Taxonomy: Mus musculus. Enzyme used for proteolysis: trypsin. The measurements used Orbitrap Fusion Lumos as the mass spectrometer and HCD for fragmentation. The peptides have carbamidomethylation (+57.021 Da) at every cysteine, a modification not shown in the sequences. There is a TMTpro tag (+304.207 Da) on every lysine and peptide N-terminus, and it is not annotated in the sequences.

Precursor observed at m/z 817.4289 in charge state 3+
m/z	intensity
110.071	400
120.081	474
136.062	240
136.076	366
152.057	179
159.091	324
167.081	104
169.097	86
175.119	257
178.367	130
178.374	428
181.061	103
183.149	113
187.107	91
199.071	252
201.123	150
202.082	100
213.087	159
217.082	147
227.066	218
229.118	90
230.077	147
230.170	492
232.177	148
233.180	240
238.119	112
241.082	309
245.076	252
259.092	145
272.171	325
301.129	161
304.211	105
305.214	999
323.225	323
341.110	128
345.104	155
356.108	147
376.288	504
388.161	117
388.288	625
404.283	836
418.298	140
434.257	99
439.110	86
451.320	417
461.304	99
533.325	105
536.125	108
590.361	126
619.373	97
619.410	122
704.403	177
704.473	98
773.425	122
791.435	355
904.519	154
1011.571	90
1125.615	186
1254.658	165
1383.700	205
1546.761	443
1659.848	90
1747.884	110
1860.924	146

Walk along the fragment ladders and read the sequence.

A neutral mass of 2449.265 Da follows from the precursor at m/z 817.4289 with charge 3+.

y ions: C-terminus first, starting mass water plus a proton (19.018):
y1 175.119: +156.101 = R
y2 272.171: +97.052 = P
y3 704.473: +432.302 = K(+304.21)
y5 1011.571: +307.098 = possibly C(+57.02) + F (order not shown)
y6 1125.615: +114.044 = N
y7 1254.658: +129.043 = E
y8 1383.700: +129.042 = E
y9 1546.761: +163.061 = Y
y10 1659.848: +113.087 = L/I
y12 1860.924: +201.076 = possibly N + S (order not shown)
The whole peptide (MH+) lies 589.35 above the last y ion, matching possibly E + R, or V + W, after taking off the terminal +304.21 (order not shown)

b series, reading in from the N-terminus, initial value a proton (1.007):
b1 404.283: +403.276 = V with the terminal +304.21
b2 590.361: +186.078 = W
b3 704.403: +114.042 = N
b4 791.435: +87.032 = S
b5 904.519: +113.084 = L/I

Together the steps give VWNSLYEEN<gap 307.098>KPR, with each open stretch written as its mass. Mass does not tell L from I, so L stands for either.

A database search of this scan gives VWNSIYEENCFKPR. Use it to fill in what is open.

- C[Carbamidomethyl]F: calculated 307.099, observed 307.098
Total: 2449.271 Da calculated, 2449.265 Da from the precursor.

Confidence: 99%
Peaks accounted for: 175.119 [y1], 272.171 [y2], 704.473 [y3], 1011.571 [y5], 1125.615 [y6], 1254.658 [y7], 1383.700 [y8], 1546.761 [y9], 1659.848 [y10], 1860.924 [y12], 404.283 [b1], 590.361 [b2], 704.403 [b3], 791.435 [b4], 904.519 [b5], 773.425 [b4-18], 376.288 [a1], 388.161 [WNS internal], 120.081 [imm. F], 136.076 [imm. Y], 159.091 [imm. W], 305.214 [tag ion]